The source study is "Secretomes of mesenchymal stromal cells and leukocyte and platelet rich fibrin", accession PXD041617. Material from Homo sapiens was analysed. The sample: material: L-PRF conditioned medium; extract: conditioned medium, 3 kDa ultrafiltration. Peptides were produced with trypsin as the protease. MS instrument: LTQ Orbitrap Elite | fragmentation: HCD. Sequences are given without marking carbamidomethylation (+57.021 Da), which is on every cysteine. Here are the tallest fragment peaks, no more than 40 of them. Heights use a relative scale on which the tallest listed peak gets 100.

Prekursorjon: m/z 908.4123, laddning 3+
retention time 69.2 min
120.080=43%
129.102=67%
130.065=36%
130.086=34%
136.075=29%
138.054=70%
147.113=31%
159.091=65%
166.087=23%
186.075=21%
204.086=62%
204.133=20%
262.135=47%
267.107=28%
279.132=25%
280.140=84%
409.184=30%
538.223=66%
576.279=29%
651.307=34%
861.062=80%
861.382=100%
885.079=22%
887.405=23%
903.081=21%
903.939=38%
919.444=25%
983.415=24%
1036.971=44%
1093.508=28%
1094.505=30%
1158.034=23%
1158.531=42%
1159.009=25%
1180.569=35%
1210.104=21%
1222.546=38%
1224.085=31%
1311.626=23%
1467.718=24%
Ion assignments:
* 129.102 = y1-18
* 130.086 = y1-17
* 136.075 = Y immonium
* 147.113 = y1
* 159.091 = W immonium
* 262.135 = y2
* 267.107 = internal HE
* 280.140 = b3
* 409.184 = b4
* 538.223 = b5
* 576.279 = y4
* 651.307 = b6
* 1036.971 = y17^2+
* 1093.508 = y18^2+
* 1158.034 = y19^2+
* 1158.531 = y19^2+ isotope
* 1180.569 = y9
* 1222.546 = y20^2+
* 1311.626 = y10
* 1467.718 = y12
Proposed sequence: AAHEEICTTNEGVMYRIGDQWDK
Match confidence: very likely
Formula: C115H175N33O40S2; Mass error: +1.3 ppm; Intensity explained: 52%; Bonds covered: 10 of 22; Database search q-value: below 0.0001; Protein match: Fibronectin (FN1, P02751); Residues: 464-486; Taxon: Homo sapiens; Measured neutral mass: 2722.215 Da; Residues the ladder does not order: A1-H3, C7-E11, G12-V13, Y15-D19, Q20-W21